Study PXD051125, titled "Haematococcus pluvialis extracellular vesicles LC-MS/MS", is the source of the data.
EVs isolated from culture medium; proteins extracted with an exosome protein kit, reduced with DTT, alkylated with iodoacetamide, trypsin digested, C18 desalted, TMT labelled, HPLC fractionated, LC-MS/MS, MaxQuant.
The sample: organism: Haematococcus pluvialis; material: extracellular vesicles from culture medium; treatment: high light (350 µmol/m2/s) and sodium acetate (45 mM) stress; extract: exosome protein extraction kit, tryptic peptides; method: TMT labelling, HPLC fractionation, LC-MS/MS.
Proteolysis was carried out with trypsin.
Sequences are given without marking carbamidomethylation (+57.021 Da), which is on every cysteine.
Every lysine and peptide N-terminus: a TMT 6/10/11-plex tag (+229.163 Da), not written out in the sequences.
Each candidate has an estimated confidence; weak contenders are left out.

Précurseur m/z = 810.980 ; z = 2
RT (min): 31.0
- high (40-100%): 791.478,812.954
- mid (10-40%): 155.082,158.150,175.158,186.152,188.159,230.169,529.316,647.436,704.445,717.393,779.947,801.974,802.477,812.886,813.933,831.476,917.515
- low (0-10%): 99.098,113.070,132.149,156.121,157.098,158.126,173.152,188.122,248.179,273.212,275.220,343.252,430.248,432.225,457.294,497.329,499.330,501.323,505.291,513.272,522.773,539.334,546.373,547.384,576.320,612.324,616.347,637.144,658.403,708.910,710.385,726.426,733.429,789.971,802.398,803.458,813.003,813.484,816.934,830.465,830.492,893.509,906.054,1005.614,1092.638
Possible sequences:
#1 AEVSTLSGTGIK	almost certain, 99%
Modified residues: only the fixed ones
Chemical formula: C65[13C]8H127N15[15N]2O23
Precursor neutral mass: 1619.945 Da
Peptide ends: one end was not made by the enzyme
Matched peaks:
m/z 230.169: intact tag
m/z 273.212: a1
m/z 430.248: b2
m/z 501.323: a3
m/z 529.316: b3
m/z 546.373: y3
m/z 616.347: b4
m/z 647.436: y4
m/z 704.445: y5
m/z 717.393: b5
m/z 791.478: y6
m/z 801.974: prec-H2O^2
m/z 802.477: prec-NH3^2
m/z 830.492: b6
m/z 917.515: b7
m/z 1005.614: y8
m/z 1092.638: y9